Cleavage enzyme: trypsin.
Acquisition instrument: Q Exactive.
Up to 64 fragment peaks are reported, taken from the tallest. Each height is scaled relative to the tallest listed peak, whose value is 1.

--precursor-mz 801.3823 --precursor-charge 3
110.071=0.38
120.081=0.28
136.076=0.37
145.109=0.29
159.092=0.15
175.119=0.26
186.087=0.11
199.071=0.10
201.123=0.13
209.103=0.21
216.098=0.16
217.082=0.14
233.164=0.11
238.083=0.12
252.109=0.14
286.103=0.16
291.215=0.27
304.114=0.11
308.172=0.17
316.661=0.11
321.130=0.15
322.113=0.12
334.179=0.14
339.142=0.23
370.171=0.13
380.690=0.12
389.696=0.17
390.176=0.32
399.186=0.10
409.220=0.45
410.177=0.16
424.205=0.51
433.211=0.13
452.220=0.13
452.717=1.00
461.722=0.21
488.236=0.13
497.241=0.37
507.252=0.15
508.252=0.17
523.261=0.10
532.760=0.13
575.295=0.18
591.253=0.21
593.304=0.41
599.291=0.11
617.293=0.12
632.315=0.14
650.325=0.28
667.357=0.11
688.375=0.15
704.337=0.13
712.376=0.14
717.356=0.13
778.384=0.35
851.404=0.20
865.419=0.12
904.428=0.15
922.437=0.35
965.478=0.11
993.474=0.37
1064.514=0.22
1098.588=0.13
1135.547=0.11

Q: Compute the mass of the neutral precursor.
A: With 1.00728 as the proton mass, (m/z − 1.00728) × 3 = 2401.125 Da.

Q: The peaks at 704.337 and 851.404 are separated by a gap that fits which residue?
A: The two peaks differ by 147.067; this matches phenylalanine (F), residue mass 147.068.

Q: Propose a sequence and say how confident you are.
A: (itraq4)-YTPSGQSGAAASESLFISNHAY
How sure: 99%

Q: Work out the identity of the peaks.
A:
110.071 → Imm-H
120.081 → Imm-F
136.076 → Imm-Y
145.109 → cleaved tag
216.098 → internal SGA
286.103 → internal SES-H2O
304.114 → internal SES
308.172 → b1+
321.130 → internal SNH-H2O
339.142 → internal SNH
370.171 → internal PSGQ
390.176 → y3+
409.220 → b2+
410.177 → internal SNHA
575.295 → b4-H2O+
591.253 → y5+
593.304 → b4+
632.315 → b5-H2O+
650.325 → b5+
704.337 → y6+
778.384 → b6+
851.404 → y7+
865.419 → b7+
904.428 → b8-H2O+
922.437 → b8+
965.478 → a9+
993.474 → b9+
1064.514 → b10+
1135.547 → b11+

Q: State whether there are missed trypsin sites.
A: It has none.

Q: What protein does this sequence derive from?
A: Fructose-bisphosphate aldolase A (Aldoa, P05064), residues 343 to 364.

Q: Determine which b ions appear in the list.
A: b1, b2, b4, b5, b6, b7, b8, b9, b10 and b11.